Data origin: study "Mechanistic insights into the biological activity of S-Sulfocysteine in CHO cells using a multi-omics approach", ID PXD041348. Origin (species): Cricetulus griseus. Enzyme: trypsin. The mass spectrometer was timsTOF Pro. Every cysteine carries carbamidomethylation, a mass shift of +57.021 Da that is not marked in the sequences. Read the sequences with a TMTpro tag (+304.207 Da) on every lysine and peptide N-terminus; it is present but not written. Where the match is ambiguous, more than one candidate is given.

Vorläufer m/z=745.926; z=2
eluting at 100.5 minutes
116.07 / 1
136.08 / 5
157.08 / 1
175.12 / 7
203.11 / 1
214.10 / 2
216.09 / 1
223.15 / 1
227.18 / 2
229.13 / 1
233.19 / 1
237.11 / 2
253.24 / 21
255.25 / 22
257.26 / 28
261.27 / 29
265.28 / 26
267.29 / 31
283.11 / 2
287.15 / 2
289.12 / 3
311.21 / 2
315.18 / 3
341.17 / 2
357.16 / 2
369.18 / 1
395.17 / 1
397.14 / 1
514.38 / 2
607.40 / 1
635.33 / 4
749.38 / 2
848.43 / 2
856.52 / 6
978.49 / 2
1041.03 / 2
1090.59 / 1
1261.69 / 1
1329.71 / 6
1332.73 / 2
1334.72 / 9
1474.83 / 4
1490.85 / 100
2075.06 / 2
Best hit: SQDNVELILR [highly likely, 90%]
Chemical formula: C58[13C]7H112N16[15N]2O21
Monoisotopic mass: 1489.8425 Da
Share of listed intensity explained: 36%
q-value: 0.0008
From protein: ARF GTPase-activating protein GIT2 isoform X11 (Git2, A0A9J7FYN1)
Order not fixed by the main ion series: S1-D3
Matched peaks:
- 175.12: y1
- 514.38: y4
- 635.33: b3
- 749.38: b4
- 848.43: b5
- 856.52: y7
- 1090.59: b7
- 1490.85: precursor